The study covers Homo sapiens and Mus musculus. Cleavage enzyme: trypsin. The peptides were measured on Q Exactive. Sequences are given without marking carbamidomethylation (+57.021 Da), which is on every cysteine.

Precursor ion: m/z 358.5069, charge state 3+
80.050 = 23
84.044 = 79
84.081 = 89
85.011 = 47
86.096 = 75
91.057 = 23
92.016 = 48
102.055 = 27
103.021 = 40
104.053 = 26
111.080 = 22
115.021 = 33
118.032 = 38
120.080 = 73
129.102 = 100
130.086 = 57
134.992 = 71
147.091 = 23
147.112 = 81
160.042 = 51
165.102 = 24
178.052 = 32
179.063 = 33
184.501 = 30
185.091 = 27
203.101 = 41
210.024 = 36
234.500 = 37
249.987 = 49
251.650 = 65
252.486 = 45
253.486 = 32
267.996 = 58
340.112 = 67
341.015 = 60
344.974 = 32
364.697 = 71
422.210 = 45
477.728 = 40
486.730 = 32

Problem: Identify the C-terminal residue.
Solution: K, that is, lysine.

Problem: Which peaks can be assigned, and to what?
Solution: 84.044 imm(E-H2O), 84.081 imm(K-NH3), 102.055 imm(E), 104.053 imm(M), 120.080 imm(F), 129.102 y1-H2O, 130.086 y1-NH3, 147.112 y1, 203.101 a2, 364.697 y5(2+), 422.210 y6(2+), 477.728 y7-H2O(2+), 486.730 y7(2+)

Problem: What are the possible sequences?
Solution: TEDFRMFK
Assignment confidence: 0.98

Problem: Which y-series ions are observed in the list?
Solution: y1, y5, y6 and y7.